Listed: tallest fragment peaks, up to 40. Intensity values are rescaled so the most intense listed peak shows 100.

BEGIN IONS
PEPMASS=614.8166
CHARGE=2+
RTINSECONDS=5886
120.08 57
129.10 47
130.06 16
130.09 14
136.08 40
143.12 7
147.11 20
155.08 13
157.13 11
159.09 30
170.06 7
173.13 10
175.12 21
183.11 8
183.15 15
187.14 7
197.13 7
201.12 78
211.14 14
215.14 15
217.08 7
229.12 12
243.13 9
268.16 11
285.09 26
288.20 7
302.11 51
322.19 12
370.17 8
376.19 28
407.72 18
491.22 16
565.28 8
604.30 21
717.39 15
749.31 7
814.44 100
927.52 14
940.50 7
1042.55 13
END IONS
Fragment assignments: 175.12 -> y_1 +R | 376.19 -> y_4 +GGS | 491.22 -> y_5 +D | 604.30 -> y_6 +I | 717.39 -> y_7 +L | 814.44 -> y_8 +P | 407.72 -> y_8²⁺ | 927.52 -> y_9 +L | 1042.55 -> y_10 +D | 302.11 -> b_2 +WD | 159.09 -> imm. W
Ranking:
1. WDLPLIDGGSR 0.99
Mods: none
Formula: C55H85N15O17
Matched intensity: 39%
Bond coverage: 8 of 10
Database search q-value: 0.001
Protein's organism: Mus musculus

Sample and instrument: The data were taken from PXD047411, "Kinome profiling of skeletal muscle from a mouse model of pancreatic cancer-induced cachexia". Species of origin: Mus musculus. Recorded for this sample: strain: C57BL/6J; material: quadriceps muscle; extract: multiplexed kinase inhibitor bead enrichment. Enzyme: trypsin. Data were collected with HCD fragmentation on Q Exactive HF.